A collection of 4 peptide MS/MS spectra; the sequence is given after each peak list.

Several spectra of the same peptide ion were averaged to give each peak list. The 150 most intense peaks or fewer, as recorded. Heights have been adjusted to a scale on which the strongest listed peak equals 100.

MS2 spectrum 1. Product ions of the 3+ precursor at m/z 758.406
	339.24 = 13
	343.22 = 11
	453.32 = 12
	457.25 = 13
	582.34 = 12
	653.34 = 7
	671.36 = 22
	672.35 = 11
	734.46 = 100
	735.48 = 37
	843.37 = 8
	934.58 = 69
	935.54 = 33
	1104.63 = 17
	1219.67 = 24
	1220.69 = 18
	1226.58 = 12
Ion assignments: 734.46 = y6, 934.58 = y8 +SL, 1104.63 = y10 +GI, 1219.67 = y11 +D, 1226.58 = b12, 735.48 = y6 isotope, 935.54 = y8 isotope, 1220.69 = y11 isotope
Hits:
- GNVIDPLDMVDGISLPELL(+6.02)EK | 90%

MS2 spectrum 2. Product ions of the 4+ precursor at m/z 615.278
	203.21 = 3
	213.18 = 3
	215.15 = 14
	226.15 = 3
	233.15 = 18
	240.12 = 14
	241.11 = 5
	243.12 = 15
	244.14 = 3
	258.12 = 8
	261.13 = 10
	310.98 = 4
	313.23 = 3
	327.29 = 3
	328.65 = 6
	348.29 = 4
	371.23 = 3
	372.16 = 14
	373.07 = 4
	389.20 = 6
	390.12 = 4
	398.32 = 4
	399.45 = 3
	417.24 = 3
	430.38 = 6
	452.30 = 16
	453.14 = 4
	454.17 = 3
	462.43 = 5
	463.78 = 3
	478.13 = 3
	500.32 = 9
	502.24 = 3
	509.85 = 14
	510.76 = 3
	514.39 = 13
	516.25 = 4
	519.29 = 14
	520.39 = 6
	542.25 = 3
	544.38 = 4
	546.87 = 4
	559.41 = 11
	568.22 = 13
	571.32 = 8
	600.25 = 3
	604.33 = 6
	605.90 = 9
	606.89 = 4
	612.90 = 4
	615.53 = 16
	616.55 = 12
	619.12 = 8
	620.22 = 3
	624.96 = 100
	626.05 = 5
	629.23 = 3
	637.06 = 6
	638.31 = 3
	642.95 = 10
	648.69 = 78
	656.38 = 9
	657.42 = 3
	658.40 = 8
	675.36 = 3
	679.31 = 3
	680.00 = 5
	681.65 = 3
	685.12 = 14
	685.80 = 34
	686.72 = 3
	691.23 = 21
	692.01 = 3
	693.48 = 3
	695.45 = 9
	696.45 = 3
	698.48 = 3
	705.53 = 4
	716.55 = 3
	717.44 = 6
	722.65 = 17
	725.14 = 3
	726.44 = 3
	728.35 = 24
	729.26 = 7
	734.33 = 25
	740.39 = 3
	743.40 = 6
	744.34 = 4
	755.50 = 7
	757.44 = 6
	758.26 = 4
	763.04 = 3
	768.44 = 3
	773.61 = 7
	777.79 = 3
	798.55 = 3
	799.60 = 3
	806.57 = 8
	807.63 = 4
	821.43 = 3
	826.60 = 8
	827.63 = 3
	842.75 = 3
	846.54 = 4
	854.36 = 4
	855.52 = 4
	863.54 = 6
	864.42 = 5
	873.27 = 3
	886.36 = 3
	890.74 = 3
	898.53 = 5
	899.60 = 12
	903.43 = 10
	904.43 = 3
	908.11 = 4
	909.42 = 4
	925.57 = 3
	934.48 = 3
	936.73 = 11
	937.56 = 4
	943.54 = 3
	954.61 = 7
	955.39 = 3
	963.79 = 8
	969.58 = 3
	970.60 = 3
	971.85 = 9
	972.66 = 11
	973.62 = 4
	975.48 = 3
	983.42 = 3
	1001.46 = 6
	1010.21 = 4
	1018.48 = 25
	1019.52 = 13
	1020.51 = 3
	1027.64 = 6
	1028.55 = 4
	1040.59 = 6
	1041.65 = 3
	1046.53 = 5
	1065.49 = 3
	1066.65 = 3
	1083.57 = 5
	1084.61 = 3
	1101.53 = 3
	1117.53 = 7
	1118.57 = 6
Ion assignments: 261.13 = y2 +NK, 348.29 = y3 +S, 519.29 = y5 +GN, 656.38 = y6 +H, 743.40 = y7 +S, 372.16 = y7++, 903.43 = y8 +C(+57.02), 452.30 = y8++, 1018.48 = y9 +D, 509.85 = y9++, 1117.53 = y10 +V, 559.41 = y10++, 624.96 = y11++ +M, 568.22 = y15+++, 936.73 = y17++ +GL, 971.85 = y18++ +A, 648.69 = y18+++, 691.23 = y19+++ +Q, 734.33 = y20+++ +E, 243.12 = y2-H2O, 605.90 = b11++ or y16+++, 520.39 = y5 isotope, 657.42 = y6 isotope, 744.34 = y7 isotope, 904.43 = y8 isotope, 1019.52 = y9 isotope, 1118.57 = y10 isotope
Hits:
- E(-18.01)M(+15.99)EQAGLRPSLMVDC(+57.02)SHGNSNK | 99%

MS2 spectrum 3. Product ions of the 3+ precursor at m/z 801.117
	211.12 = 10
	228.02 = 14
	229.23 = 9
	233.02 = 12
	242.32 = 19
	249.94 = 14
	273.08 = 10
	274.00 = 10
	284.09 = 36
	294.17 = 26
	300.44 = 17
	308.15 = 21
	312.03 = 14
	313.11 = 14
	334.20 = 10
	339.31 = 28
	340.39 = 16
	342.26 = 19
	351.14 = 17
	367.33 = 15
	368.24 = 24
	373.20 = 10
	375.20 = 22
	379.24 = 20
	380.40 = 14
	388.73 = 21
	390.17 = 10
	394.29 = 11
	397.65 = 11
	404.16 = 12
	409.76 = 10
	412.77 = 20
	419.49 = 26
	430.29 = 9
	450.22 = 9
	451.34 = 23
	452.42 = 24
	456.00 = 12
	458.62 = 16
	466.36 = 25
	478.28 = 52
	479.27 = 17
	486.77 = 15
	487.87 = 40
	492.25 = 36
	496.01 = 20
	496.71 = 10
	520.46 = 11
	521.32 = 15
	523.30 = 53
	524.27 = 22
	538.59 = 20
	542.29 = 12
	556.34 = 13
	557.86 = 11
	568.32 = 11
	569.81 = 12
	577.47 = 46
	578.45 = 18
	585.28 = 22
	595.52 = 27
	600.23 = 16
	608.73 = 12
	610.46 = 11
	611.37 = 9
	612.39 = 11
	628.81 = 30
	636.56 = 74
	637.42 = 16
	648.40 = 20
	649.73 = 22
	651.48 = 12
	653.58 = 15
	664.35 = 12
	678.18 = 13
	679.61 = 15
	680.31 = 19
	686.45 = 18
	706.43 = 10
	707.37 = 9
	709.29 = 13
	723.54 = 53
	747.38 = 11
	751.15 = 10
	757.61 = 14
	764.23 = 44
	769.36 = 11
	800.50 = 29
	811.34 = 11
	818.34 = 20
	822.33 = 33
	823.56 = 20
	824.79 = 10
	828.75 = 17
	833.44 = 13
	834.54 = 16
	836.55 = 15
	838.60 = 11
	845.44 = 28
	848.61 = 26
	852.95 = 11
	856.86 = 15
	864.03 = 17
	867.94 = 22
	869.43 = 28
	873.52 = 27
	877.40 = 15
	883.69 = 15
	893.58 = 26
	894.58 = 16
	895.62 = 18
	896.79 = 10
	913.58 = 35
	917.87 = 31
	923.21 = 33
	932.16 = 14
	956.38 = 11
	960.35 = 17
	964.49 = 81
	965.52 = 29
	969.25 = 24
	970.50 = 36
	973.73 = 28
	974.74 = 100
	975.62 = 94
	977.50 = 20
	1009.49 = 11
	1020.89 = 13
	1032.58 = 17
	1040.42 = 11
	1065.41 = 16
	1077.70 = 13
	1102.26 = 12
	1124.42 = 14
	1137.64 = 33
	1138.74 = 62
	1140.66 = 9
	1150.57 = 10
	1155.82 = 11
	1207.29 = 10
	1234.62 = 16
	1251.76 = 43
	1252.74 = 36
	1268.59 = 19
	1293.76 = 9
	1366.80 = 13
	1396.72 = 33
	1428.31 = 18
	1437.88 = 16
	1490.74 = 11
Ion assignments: 452.42 = y3 +L(+6.02)WK, 523.30 = y4 +A, 636.56 = y5 +I, 764.23 = y6 +Q, 877.40 = y7 +I, 974.74 = y8 +P, 487.87 = y8++, 1137.64 = y9 +Y, 1251.76 = y10 +N, 1437.88 = y11 +W, 723.54 = b8, 836.55 = b9 +I, 893.58 = b10 +G, 964.49 = b11 +A, 1150.57 = b12 +W, 883.69 = b17++, 379.24 = b4-H2O, 478.28 = b5-H2O, 648.40 = b7-H2O, 479.27 = b5-H2O isotope, 524.27 = y4 isotope, 637.42 = y5 isotope, 894.58 = b10 isotope, 965.52 = b11 isotope, 1252.74 = y10 isotope
Hits:
- EPLGVVAGIGAWNYPIQIAL(+6.02)WK | 99%

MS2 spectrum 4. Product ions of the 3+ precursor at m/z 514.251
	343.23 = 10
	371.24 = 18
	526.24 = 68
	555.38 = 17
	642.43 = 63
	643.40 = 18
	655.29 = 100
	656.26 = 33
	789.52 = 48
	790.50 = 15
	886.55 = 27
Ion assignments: 555.38 = y5, 642.43 = y6 +S, 789.52 = y7 +F, 886.55 = y8 +P, 526.24 = b5, 655.29 = b6 +E, 643.40 = y6 isotope, 656.26 = b6 isotope, 790.50 = y7 isotope
Hits:
- HASDDEPFSAL(+6.02)AFK | 90%

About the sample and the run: The sample was taken from Escherichia coli. Fragmentation used: HCD. Expect fragment mass errors of up to 0.5 m/z.